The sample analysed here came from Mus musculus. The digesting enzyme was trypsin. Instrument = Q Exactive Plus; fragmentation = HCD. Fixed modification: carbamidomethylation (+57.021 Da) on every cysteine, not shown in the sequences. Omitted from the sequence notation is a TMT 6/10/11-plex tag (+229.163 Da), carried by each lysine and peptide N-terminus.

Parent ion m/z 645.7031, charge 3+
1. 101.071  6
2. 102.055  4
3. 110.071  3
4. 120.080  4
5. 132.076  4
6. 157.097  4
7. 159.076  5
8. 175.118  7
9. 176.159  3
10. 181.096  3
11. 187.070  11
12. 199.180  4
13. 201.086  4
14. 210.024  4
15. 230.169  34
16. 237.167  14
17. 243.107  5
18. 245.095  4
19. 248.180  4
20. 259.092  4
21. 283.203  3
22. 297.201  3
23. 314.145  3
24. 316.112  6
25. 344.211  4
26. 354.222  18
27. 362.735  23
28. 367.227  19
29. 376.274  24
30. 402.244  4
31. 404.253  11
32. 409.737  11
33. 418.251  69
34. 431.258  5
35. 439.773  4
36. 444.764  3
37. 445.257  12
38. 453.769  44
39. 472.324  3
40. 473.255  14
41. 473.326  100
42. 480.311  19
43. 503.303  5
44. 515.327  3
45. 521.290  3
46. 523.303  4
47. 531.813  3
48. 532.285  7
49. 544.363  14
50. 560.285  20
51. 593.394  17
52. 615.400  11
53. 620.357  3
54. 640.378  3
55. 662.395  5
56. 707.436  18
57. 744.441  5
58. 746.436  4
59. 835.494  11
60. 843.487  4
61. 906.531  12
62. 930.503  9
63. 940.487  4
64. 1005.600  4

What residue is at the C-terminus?
Lysine, symbol K.

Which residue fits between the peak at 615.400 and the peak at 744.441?
Observed 129.041, residue mass 129.043, matched to glutamate (E).

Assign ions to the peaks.
376.274 y1
473.326 y2
237.167 y2^2
544.363 y3
615.400 y4
744.441 y5
930.503 y7
367.227 b1
480.311 b2
593.394 b3
297.201 b3^2
707.436 b4
354.222 b4^2
835.494 b5
418.251 b5^2
906.531 b6
453.769 b6^2
1005.600 b7
503.303 b7^2
531.813 b8^2
409.737 b5-NH3^2
444.764 b6-H2O^2
445.257 b6-NH3^2
523.303 b8-NH3^2
157.097 int VG
159.076 int GE-CO
187.070 int GE
201.086 int EA
243.107 int NQ
259.092 int EE
314.145 int NQA
316.112 int GEE
101.071 immonium Q
102.055 immonium E
110.071 immonium H
230.169 intact tag

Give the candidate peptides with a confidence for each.
HLLNQAVGEEAAPK
Match confidence: secure, 99%

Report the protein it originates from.
Nuclear speckle splicing regulatory protein 1 (Nsrp1, Q5NCR9), residues 185 to 198.

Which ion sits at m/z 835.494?
m/z: 835.494 | Ion: b5 | Description: the first 5 residues (HLLNQ), charge 1+

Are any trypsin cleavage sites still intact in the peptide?
The peptide contains none.